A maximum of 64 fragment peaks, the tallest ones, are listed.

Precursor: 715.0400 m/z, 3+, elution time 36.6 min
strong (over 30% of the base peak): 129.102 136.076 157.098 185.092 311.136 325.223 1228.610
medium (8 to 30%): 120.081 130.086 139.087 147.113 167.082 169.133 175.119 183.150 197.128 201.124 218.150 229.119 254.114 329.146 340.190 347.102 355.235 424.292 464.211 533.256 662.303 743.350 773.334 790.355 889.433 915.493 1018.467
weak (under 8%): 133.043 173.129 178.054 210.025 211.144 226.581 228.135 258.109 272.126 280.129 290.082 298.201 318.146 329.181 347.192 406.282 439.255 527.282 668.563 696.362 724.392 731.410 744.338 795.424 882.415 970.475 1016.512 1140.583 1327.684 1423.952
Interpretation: [+42.0106]-AASGYPVKVPLEVQEADEAK
Probability correct: 0.90
Calculated mass: 2142.0845 Da; Precursor error: +6.4 ppm; Bonds covered: 13 of 19; Protein's organism: Homo sapiens; Neutral mass: 2142.098 Da; Order not shown by the fragments: A1-A2, Y5-K8, P10-L11, A16-D17
Ion assignments: {"y1-H2O+": 129.102, "y1-NH3+": 130.086, "imm Y": 136.076, "y1+": 147.113, "a2+": 157.098, "b2-H2O+": 167.082, "PV-CO internal": 169.133, "PL-CO internal": 183.150, "b2+": 185.092, "PV internal": 197.128, "y2-NH3+": 201.124, "PL internal": 211.144, "y2+": 218.150, "VQ internal": 228.135, "EV internal": 229.119, "b3-H2O+": 254.114, "QE internal": 258.109, "b3+": 272.126, "b4-H2O+": 311.136, "GYP internal": 318.146, "PVK internal": 325.223, "b4+": 329.146, "y3-H2O+": 329.181, "PLE internal": 340.190, "y3+": 347.192, "PVKV internal": 424.292, "VPLE internal": 439.255, "y5+": 533.256, "y6+": 662.303, "PLEVQE internal": 696.362, "y7-NH3+": 773.334, "y7+": 790.355, "y8+": 889.433, "b9+": 915.493, "y9+": 1018.467, "y11+": 1228.610, "y12+": 1327.684}

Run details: Origin (species): Homo sapiens. Conditions of this sample: material: ejaculated spermatozoa. Enzyme: trypsin. Acquired with HCD fragmentation.